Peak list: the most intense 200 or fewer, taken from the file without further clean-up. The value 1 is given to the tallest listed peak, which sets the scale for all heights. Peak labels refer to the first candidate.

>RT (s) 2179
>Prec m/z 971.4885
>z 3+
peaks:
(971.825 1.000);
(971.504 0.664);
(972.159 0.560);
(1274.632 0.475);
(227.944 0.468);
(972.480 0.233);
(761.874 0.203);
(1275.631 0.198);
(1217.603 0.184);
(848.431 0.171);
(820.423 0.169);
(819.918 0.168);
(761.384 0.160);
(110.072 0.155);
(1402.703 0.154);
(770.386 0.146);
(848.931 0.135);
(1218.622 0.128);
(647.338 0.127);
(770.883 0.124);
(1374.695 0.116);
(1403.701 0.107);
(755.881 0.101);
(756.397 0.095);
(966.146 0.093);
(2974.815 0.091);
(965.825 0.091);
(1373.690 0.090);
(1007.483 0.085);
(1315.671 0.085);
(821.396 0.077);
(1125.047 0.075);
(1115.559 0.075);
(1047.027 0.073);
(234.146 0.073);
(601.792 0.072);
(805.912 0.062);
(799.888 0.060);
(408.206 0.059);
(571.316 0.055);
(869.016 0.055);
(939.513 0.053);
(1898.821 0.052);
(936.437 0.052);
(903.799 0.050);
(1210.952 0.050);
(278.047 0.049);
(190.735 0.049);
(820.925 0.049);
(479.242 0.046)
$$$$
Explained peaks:
234.146,y2
408.206,y4
479.242,y5
647.338,y7
821.396,y9
936.437,y10
1007.483,y11
1217.603,y13
1274.632,y14
1373.690,y15
755.881,y16^2
571.316,b5
1115.559,b10
601.792,b11^2
1315.671,b12
1402.703,b13
770.386,b14^2
819.918,b15^2
848.431,b16^2
761.384,b14-H2O^2
761.874,b14-NH3^2
1125.047,b22-NH3^2
1374.695,b28-H2O^2
965.825,parent-NH3^3
110.072,imm H
770.883,b14^2 iso1
820.423,b15^2 iso1
820.925,b15^2 iso2
848.931,b16^2 iso1
1275.631,y14 iso1
1403.701,b13 iso1
Ranking:
- RLTEAPSC(pam)SVSISHVGPIADSSPAASSSK, 0.65
Observed mass: 2911.444 Da

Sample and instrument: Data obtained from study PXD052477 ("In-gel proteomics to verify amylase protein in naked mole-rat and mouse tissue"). The study's record names Mus musculus and Heterocephalus glaber. Sample details: extract: in-gel tryptic digest. enzyme=trypsin. The spectra come from Orbitrap Exploris 480, and fragmentation was by HCD.